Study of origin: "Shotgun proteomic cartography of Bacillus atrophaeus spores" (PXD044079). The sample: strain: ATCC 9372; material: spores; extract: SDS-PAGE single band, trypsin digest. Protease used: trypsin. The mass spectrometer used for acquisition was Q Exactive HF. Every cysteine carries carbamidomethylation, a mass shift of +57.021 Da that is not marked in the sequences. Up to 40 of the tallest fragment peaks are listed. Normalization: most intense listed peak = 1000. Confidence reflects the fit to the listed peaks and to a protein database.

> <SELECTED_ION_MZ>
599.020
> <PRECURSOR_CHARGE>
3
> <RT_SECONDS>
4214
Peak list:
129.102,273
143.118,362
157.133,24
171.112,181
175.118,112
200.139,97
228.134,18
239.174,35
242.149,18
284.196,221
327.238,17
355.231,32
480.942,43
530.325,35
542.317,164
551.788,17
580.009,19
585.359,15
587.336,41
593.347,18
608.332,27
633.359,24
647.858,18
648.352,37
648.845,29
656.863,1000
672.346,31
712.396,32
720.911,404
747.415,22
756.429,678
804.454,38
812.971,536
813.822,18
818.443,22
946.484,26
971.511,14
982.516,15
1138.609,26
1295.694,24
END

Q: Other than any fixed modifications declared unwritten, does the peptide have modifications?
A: No modification to report.

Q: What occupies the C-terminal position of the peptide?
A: R, arginine.

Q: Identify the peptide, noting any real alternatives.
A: {"GILAKPLREGTEIIER": 0.99}

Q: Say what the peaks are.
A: 143.118 [a2]; 171.112 [b2]; 175.118 [y1]; 200.139 [int(AK)]; 284.196 [b3]; 327.238 [a4]; 355.231 [b4]; 530.325 [y4]; 542.317 [y14 3+]; 551.788 [y9 2+]; 580.009 [y15 3+]; 593.347 [p-NH3 3+]; 608.332 [y10 2+]; 633.359 [b12 2+]; 647.858 [y11-H2O 2+]; 648.352 [y11-NH3 2+]; 656.863 [y11 2+]; 712.396 [y12-NH3 2+]; 720.911 [y12 2+]; 747.415 [y13-H2O 2+]; 756.429 [y13 2+]; 804.454 [y14-NH3 2+]; 812.971 [y14 2+]; 946.484 [y8]; 1295.694 [y11-NH3]